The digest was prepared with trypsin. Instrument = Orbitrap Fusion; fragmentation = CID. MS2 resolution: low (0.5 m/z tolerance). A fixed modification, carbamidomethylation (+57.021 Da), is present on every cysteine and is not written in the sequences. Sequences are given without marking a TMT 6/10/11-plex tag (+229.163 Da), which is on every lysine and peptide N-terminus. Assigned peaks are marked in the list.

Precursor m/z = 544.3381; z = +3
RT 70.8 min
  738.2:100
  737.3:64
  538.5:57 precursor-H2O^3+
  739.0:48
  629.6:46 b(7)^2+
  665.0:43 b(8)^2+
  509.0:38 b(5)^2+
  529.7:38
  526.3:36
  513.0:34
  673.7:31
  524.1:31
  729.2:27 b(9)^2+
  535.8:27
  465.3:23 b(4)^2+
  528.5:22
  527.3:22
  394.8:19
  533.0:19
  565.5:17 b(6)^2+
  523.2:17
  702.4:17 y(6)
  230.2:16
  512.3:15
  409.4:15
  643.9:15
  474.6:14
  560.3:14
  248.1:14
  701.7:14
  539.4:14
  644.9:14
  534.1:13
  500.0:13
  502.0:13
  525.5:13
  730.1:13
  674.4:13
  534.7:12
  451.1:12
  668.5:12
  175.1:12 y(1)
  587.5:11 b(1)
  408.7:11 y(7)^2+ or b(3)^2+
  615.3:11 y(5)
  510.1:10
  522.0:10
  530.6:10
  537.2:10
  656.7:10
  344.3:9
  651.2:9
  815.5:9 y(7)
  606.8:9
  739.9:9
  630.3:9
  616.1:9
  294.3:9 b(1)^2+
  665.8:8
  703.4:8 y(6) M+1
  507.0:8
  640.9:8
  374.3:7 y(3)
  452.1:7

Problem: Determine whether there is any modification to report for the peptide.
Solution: No, none.

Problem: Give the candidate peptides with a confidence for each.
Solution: KQTLSLQAQR (confidence 99%)

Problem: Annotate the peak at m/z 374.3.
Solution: The peak at m/z 374.3 is y(3): the last 3 residues (AQR), charge 1+.

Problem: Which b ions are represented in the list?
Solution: b1, b4, b5, b6, b7, b8 and b9.

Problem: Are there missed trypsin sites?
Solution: 1 missed: after K1.

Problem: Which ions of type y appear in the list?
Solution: y1, y3, y5, y6 and y7.